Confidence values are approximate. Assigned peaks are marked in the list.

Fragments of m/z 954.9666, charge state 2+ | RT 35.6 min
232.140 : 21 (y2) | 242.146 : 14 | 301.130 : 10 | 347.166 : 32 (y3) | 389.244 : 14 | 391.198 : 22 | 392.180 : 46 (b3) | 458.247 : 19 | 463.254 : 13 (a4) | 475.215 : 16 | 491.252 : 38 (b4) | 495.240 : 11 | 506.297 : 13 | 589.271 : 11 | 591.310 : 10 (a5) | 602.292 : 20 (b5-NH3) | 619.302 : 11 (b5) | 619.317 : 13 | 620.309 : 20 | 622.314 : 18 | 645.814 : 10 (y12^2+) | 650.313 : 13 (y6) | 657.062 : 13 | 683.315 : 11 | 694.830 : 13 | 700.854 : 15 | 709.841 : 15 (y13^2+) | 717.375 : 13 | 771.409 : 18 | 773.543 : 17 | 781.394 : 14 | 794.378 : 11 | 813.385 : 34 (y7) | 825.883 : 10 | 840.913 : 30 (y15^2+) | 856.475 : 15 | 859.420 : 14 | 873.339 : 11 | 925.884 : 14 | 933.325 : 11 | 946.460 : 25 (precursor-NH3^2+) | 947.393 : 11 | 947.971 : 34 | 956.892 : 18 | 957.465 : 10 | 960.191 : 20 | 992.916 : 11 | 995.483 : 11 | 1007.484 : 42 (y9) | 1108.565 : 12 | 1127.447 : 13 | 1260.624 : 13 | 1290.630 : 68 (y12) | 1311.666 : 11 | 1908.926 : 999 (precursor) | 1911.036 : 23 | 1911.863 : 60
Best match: LDYVQPSVGHYGVFN[Deamidated]GR [near certain]
Monoisotopic mass: 1907.9166 Da
Precursor mass error: +1.1 ppm
Share of listed intensity explained: 69%
Backbone bonds with an ion: 9 of 16
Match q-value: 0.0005
Protein: Poly(3-hydroxyalkanoate) depolymerase (CCNA_00250, A0A0H3C4T8)
Precursor neutral mass: 1907.919 Da

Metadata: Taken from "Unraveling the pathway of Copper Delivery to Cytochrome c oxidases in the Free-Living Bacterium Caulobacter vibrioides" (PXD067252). Species sampled: Caulobacter vibrioides NA1000. Sample details: strain: NA1000; material: whole cells. The proteins underwent trypsin digestion. The mass spectrometer was timsTOF Pro.